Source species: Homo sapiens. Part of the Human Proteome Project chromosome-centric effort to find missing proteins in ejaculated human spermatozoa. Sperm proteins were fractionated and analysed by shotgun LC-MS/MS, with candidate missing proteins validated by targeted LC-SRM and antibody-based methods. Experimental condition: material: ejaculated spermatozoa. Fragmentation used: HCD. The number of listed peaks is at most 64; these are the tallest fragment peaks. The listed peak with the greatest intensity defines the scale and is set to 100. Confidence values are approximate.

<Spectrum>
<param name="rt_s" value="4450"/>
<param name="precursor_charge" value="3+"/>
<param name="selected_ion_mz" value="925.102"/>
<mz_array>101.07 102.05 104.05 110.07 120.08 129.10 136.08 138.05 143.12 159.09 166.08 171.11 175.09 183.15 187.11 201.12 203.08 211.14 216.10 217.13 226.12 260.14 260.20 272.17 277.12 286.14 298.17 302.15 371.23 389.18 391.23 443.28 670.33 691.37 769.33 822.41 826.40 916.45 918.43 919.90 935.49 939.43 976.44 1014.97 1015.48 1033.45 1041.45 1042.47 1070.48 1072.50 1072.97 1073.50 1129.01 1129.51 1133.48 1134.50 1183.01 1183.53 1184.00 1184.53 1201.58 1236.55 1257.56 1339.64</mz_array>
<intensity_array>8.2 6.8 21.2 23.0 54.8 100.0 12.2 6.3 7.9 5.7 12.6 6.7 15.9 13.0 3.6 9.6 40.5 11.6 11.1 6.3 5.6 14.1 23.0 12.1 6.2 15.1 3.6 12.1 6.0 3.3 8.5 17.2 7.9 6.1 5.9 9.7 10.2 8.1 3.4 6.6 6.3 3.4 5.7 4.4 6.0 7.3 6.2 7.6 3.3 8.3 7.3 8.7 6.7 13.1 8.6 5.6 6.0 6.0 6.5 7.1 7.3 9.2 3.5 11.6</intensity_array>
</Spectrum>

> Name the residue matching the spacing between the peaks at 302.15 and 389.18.
The two peaks differ by 87.03; this matches serine (S), residue mass 87.03.

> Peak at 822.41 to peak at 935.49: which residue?
The two peaks differ by 113.08; this matches leucine or isoleucine (L/I), residue mass 113.08.

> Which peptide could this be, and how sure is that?
MAVSQIDGHMSGQMVEHLMNSVMKL (0.99)

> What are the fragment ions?
- imm(Q), 101.07
- imm(E), 102.05
- imm(M), 104.05
- imm(H), 110.07
- a2+, 175.09
- b2+, 203.08
- y2+, 260.20
- internal-IDG, 286.14
- b3+, 302.15
- b4+, 389.18
- y3+, 391.23
- y6+, 691.37
- y7+, 822.41
- b17++, 919.90
- y8+, 935.49
- b9+, 939.43
- b18++, 976.44
- y18++, 1014.97
- y18++ 13C, 1015.48
- b19-NH3++, 1033.45
- a10+, 1042.47
- b10+, 1070.48
- y19++, 1072.50
- y20++, 1129.01
- y20++ 13C, 1129.51
- b21-H2O++, 1133.48
- b22-H2O++, 1183.01
- b22-NH3++, 1183.53
- y21-NH3++, 1184.53
- y10+, 1201.58
- y22++, 1236.55
- b23++, 1257.56

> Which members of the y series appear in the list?
y2, y3, y6, y7, y8, y10, y18, y19, y20 and y22.

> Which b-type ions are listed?
b2, b3, b4, b9, b10, b17, b18 and b23.

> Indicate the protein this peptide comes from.
A-kinase anchor protein 3 (AKAP3, O75969), residues 656 to 680.

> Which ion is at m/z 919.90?
The signal at m/z 919.90 is annotated b17++: the first 17 residues (MAVSQIDGHMSGQMVEH), charge 2+.